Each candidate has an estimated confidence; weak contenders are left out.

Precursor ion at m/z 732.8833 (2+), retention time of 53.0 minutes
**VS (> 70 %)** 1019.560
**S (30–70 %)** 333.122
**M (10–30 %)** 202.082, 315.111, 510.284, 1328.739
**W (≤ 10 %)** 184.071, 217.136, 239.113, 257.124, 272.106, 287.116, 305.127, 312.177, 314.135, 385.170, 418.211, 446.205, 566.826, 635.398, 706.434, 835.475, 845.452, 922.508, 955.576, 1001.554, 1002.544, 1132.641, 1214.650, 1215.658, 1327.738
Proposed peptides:
  [+43.0058]-GTMIPSEAPLLHR (almost certain)
Modifications: carbamylation on the N-terminus | Theoretical neutral mass: 1463.7555 Da | Explained intensity: 82% | Bonds covered: 8 of 12 | Source protein: Large ribosomal subunit protein uL24m (MRPL24, Q96A35) | Position in protein: 106-118 | Order not fixed by the main ion series: G1-T2, P9-L11, H12-R13
Marked peaks:
y9: 1019.560
b3: 333.122
b3-H2O: 315.111
y9^2: 510.284
b2: 202.082
a3: 305.127
y5: 635.398
y6: 706.434
b4: 446.205
y8: 922.508
y10: 1132.641
internal PSEA: 385.170
y7: 835.475
y10^2: 566.826
b2-H2O: 184.071
y2: 312.177
y9-H2O: 1001.554
internal PSE: 314.135
a4: 418.211

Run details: The sample is from Homo sapiens. Proteolysis was carried out with trypsin. Fragmentation technique: HCD.